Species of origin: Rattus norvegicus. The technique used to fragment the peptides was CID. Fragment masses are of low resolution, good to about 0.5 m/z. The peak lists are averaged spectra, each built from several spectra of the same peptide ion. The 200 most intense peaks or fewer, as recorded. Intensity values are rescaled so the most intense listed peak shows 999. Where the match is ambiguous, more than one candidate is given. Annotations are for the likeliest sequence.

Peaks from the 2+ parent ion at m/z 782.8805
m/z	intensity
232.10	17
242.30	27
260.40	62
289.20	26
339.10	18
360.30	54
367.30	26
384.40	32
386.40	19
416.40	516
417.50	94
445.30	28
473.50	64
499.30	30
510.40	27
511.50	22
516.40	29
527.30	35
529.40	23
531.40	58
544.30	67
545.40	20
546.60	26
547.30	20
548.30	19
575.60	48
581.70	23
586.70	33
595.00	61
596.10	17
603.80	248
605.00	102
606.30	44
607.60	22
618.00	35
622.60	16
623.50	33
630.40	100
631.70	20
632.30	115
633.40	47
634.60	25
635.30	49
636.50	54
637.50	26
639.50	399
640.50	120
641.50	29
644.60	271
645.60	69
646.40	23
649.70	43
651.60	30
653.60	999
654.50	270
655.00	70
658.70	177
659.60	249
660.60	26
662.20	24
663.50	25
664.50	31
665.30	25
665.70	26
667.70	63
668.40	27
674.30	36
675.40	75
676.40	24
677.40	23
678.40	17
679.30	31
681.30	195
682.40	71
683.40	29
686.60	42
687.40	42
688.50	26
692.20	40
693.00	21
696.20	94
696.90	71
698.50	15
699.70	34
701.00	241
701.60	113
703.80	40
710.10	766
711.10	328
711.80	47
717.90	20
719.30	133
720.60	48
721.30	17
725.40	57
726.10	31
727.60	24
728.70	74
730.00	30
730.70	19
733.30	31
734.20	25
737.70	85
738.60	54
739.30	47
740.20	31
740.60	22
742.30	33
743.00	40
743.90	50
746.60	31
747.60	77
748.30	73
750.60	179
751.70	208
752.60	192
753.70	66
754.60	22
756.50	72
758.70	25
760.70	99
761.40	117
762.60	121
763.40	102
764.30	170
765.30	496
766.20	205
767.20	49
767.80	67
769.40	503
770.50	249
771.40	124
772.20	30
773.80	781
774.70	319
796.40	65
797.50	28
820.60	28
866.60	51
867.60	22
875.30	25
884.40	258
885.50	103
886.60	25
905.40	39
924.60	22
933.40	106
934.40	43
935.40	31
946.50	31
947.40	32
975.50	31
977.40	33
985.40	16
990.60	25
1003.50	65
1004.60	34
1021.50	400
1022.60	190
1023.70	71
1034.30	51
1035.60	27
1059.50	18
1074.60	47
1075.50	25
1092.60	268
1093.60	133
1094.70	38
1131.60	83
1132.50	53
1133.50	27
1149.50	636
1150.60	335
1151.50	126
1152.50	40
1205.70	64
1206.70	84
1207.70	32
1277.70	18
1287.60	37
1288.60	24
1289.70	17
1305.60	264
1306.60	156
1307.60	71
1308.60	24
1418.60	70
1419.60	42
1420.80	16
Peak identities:
416.40 y_4
531.40 y_5
632.30 y_6
769.40 y_7
884.40 y_8
1021.50 y_9
1092.60 y_10
1205.70 y_11
232.10 b_2
544.30 b_5
681.30 b_6
796.40 b_7
933.40 b_8
1149.50 b_10
1305.60 b_12
653.60 b_12++
1418.60 b_13
710.10 b_13++
1003.50 y_9-H2O
527.30 b_5-NH3
1287.60 b_12-H2O
603.80 b_11++ or y_11++
773.80 prec-H2O++
417.50 y_4 iso1
545.40 b_5 iso1
633.40 y_6 iso1
682.40 b_6 iso1
770.50 y_7 iso1
797.50 b_7 iso1
885.50 y_8 iso1
934.40 b_8 iso1
1004.60 y_9-H2O iso1
1022.60 y_9 iso1
1093.60 y_10 iso1
1150.60 b_10 iso1
1306.60 b_12 iso1
1419.60 b_13 iso1
Best candidate: AC(+57.02)QLAHDHTDGVIK
Reliability: secure, 99%
Mods: carbamidomethylation on C2 | Elemental formula: C65H105N21O22S | Matched intensity: 46% | Bonds covered: 11 of 13 | Protein: Cytochrome P450 4A10 (Cyp4a10, P08516) | Protein positions: 254-267